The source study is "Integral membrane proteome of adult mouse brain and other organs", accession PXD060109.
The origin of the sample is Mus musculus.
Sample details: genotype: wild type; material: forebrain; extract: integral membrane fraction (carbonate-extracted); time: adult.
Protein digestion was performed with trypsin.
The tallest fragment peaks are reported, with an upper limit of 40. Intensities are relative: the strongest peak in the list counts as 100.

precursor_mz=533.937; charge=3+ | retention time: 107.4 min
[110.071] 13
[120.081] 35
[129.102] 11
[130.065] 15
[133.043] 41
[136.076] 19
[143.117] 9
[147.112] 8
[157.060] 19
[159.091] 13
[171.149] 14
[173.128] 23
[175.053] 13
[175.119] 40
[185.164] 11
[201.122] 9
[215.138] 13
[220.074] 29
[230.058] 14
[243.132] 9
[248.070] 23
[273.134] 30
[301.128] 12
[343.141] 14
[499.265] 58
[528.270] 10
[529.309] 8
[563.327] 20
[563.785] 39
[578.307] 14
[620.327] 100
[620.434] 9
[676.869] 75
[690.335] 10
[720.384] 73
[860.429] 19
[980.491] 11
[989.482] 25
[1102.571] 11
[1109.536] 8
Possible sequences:
* C[Carbamidomethyl]SILEYRDFLQR (near certain, 99%)
Monoisotopic mass: 1598.7875 Da
Matched intensity: 71%
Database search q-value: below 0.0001
From protein: Disintegrin and metalloproteinase domain-containing protein 23 (Adam23, Q9R1V7)
Residues: 472-483
Order not shown by the fragments: Y6-D8, F9-Q11
Identified fragments: immonium F (120.081) | a1 (133.043) | immonium Y (136.076) | internal-SI-28 (173.128) | y1 (175.119) | internal-SI (201.122) | internal-LE-28 (215.138) | a2 (220.074) | b2-18 (230.058) | internal-LE (243.132) | b2 (248.070) | b3-18 (343.141) | y7^2 (499.265) | y4 (563.327) | y8^2 (563.785) | y9^2 (620.327) | y10^2 (676.869) | y11^2 (720.384) | y7-17 (980.491) | y8-17 (1109.536)